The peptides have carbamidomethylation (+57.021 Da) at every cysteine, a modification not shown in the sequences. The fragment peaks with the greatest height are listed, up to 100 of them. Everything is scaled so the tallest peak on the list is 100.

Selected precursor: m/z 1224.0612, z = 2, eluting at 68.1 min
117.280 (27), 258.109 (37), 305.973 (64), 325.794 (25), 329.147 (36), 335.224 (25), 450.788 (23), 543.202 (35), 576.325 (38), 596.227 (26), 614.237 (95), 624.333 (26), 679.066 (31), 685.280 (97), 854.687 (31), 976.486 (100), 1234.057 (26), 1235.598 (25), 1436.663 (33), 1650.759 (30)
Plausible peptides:
1. [Acetyl]-DQQEAALVDMVNDGVEDLRCK	0.35
Precursor neutral mass: 2446.108 Da
Peaks accounted for: 976.486 is y8 | 685.280 is b6 | 614.237 is b5 | 576.325 is y4 | 258.109 is a2 | 543.202 is b4 | 596.227 is b5-H2O

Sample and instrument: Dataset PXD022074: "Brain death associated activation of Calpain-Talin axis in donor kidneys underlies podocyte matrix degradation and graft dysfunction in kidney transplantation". Sample species: Homo sapiens. Recorded for this sample: run type: fraction series; material: kidney cortex biopsy, pooled; fraction: gel slice 20. Cleaved with trypsin. Recorded on Q Exactive HF.